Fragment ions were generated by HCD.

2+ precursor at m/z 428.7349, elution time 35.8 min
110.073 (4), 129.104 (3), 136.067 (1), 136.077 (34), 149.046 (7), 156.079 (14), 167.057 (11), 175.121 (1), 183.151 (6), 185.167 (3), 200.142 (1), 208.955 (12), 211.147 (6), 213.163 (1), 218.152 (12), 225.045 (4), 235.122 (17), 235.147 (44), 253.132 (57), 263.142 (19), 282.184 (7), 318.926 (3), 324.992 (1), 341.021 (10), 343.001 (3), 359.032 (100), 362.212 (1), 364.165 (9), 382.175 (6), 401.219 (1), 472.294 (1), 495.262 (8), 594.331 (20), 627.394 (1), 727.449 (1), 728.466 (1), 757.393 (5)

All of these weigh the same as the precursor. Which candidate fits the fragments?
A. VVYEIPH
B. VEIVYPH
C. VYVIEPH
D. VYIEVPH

Option C, VYVIEPH.

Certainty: almost certain
Fragment annotation:
| m/z | ion |
|---|---|
| 110.073 | immonium H |
| 136.077 | immonium Y |
| 156.079 | y_1 |
| 185.167 | int VI-CO |
| 213.163 | int VI |
| 235.122 | y_2-H2O |
| 235.147 | a_2 |
| 253.132 | y_2 |
| 263.142 | b_2 |
| 362.212 | b_3 |
| 364.165 | y_3-H2O |
| 382.175 | y_3 |
| 495.262 | y_4 |
| 594.331 | y_5 |
| 757.393 | y_6 |